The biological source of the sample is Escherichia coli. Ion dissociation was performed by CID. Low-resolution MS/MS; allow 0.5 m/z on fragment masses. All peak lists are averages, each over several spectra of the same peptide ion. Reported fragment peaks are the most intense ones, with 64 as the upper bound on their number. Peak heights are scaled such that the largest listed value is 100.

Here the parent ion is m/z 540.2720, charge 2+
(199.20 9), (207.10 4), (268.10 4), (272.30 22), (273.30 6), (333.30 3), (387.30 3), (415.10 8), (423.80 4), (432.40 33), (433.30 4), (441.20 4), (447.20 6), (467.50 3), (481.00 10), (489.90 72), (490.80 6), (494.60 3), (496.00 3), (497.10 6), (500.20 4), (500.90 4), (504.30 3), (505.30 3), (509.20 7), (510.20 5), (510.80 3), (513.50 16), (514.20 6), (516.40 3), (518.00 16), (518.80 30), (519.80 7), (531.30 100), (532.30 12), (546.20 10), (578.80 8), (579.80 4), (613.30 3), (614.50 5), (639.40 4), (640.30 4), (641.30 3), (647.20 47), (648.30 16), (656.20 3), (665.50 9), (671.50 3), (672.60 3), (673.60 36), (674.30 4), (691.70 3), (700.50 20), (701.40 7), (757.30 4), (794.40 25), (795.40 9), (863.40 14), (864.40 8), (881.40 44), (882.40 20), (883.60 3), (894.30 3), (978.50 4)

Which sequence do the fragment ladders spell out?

For precursor m/z 540.2720 and charge 2+: neutral mass 1078.529 Da.

Reading from the C-terminal end, the y series starts at water plus a proton (19.018):
y 333.30: +314.28 = possibly K/Q + W
y 447.20: +113.90 = N
y 546.20: +99.00 = V
y 647.20: +101.00 = T
y 794.40: +147.20 = F
y 881.40: +87.00 = S
y 978.50: +97.10 = P
Delta mass, final y ion to intact peptide (MH+): 101.04 = T

From these steps alone: TPSFTVN(314.28 Da).

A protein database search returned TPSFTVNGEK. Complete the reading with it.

The gap of 314.28 is GEK, calculated 314.159.
The peptide's calculated mass is 1078.529 Da.

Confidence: high
Identified fragments:
531.30 → precursor-H2O^2
489.90 → y9^2
647.20 → y6
881.40 → y8
432.40 → y8-H2O^2
794.40 → y7
882.40 → y8 M+1
648.30 → y6 M+1
863.40 → y8-H2O
481.00 → y9-H2O^2
546.20 → y5
199.20 → b2
795.40 → y7 M+1
864.40 → y8-H2O M+1
415.10 → b4-H2O
447.20 → y4
978.50 → y9
268.10 → b3-H2O
333.30 → y3